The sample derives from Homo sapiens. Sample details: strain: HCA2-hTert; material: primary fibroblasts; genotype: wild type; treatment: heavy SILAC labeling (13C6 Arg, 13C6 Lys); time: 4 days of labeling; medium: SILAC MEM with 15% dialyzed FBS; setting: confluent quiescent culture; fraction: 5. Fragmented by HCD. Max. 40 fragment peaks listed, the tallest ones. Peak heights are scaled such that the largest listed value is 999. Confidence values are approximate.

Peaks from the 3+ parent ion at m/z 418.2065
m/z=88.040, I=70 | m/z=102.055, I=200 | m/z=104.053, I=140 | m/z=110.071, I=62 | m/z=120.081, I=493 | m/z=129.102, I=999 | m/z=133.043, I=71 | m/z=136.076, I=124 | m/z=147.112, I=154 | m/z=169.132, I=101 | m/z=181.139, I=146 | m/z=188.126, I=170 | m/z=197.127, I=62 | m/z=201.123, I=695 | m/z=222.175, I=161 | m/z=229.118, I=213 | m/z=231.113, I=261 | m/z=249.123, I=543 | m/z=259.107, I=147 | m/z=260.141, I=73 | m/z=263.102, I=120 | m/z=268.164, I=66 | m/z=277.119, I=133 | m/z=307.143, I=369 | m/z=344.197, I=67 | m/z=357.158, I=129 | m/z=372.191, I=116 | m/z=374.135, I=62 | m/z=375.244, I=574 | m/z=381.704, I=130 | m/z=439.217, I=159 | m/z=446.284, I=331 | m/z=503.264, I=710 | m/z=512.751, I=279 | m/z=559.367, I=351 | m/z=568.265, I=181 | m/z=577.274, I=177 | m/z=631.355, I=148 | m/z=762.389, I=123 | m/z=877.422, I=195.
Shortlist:
1) VEFDMKPVC(+57.02)K - 0.99
PTMs: carbamidomethylation on C9 | Theoretical neutral mass: 1251.5992 Da | Neutral mass: 1251.598 Da | Residues whose order the peaks leave open: P7-V8
Peak identities: 88.040 [Imm-D] | 102.055 [Imm-E] | 104.053 [Imm-M] | 120.081 [Imm-F] | 129.102 [y1-H2O+] | 133.043 [Imm-C(cam)] | 147.112 [y1+] | 169.132 [internal-PV-CO] | 197.127 [internal-PV] | 201.123 [a2+] | 229.118 [b2+] | 249.123 [internal-EF-CO] | 259.107 [internal-EF-H2O] | 260.141 [internal-MK] | 263.102 [internal-FD] | 277.119 [internal-EF] | 307.143 [y2+] | 357.158 [internal-PVC(+57.02)] | 381.704 [y6++] | 439.217 [y7++] | 503.264 [y4+] | 512.751 [y8++] | 568.265 [y9-H2O++] | 577.274 [y9++] | 631.355 [y5+] | 877.422 [y7+]